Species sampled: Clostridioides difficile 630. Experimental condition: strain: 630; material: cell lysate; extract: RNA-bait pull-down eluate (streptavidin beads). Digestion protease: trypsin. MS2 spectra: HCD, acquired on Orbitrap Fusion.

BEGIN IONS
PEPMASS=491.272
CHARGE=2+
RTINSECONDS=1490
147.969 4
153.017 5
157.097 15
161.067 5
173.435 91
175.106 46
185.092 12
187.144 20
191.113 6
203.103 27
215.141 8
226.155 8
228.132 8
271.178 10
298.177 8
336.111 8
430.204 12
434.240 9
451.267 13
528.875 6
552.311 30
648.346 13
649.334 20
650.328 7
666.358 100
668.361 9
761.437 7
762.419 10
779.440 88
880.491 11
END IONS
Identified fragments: y3 (451.267), y4 (552.311), y5 (666.358), y6 (779.440), y7 (880.491), b2 (203.103), y2-17 (271.178), y3-17 (434.240), y5-18 (648.346), y5-17 (649.334), y6-18 (761.437), y6-17 (762.419), b2-18 (185.092), b3-18 (298.177), a2 (175.106), internal TI-28 (187.144), internal TI (215.141)
Proposed sequence: TTINTYIR
Estimated probability: 0.99
PTMs: none
Formula: C43H72N12O14
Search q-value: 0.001
Protein match: Transcriptional regulator, TetR family (CD630_25050, Q182J2)
Protein positions: 96-103
Species: Clostridioides difficile
Residues the ladder does not order: Y6-R8